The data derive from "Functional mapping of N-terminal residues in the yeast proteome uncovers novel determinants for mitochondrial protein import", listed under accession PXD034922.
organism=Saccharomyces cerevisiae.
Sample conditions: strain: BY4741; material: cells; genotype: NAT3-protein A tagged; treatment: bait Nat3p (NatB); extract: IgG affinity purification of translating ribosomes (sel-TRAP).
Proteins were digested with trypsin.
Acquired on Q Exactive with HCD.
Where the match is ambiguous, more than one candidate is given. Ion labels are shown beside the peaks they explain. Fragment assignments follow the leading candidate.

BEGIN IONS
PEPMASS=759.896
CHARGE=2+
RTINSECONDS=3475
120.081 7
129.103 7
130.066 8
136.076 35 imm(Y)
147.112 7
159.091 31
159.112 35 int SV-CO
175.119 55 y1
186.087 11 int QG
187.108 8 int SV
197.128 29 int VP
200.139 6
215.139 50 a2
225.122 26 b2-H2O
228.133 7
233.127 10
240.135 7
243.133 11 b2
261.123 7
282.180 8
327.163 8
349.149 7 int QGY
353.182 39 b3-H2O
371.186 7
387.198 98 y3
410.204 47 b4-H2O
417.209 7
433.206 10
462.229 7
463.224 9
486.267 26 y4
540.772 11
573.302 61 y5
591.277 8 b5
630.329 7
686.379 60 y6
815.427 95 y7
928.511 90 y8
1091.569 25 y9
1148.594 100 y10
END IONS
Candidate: ELQGYIELSVPDR (confidence 99%)
Theoretical neutral mass: 1517.7726 Da
Cleavages seen: 10 of 12
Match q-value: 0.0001
Source protein: Mediator of RNA polymerase II transcription subunit 18 (SRB5, P32585)
Location: 281-293
Taxon: Saccharomyces cerevisiae
Observed mass: 1517.777 Da
Order not shown by the fragments: E1-L2, P11-D12